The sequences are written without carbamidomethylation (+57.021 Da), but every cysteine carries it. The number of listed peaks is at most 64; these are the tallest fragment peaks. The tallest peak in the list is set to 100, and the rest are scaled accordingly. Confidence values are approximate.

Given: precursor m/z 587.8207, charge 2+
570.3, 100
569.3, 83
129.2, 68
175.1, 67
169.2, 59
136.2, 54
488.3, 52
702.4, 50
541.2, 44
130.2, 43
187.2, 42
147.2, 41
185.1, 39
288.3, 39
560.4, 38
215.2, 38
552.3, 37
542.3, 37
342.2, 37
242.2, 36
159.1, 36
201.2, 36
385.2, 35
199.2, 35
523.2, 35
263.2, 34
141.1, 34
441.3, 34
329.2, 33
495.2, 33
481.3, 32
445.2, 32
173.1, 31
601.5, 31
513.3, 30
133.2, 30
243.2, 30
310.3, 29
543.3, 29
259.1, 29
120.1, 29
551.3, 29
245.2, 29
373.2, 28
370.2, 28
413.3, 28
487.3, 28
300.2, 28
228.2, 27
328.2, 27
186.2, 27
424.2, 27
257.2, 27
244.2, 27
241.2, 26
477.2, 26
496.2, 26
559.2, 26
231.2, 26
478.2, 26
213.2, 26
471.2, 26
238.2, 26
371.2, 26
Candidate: EETLTLAELR
Match confidence: probable, 90%
Other possibilities: -
Chemical formula: C50H87N13O19
Calculated monoisotopic mass: 1173.6241 Da
Intensity explained: 17%
Backbone bonds with an ion: 6 of 9
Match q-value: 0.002
From protein: Uncharacterized protein (Tb07.28B13.550, Q57WG6)
Residues: 259-268
Measured neutral mass: 1173.627 Da
Residues whose order the peaks leave open: T3-L4, A7-E8
Identified fragments: 175.1 is y(1), 231.2 is a(2), 241.2 is b(2)-18, 259.1 is b(2), 288.3 is y(2), 342.2 is b(3)-18, 471.2 is y(4)-17, 488.3 is y(4), 601.5 is y(5), 702.4 is y(6)

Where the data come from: The sample originates from Trypanosoma brucei. Conditions of this sample: strain: procyclic form 29-13; material: mitochondrial extract; extract: streptavidin pulldown of biotinylated proteins; genotype: RESC6-TurboID, RESC14 RNAi. Protein cleavage by trypsin. The measurements used Orbitrap Fusion Lumos as the mass spectrometer and HCD for fragmentation. Fragment masses are of low resolution, good to about 0.5 m/z.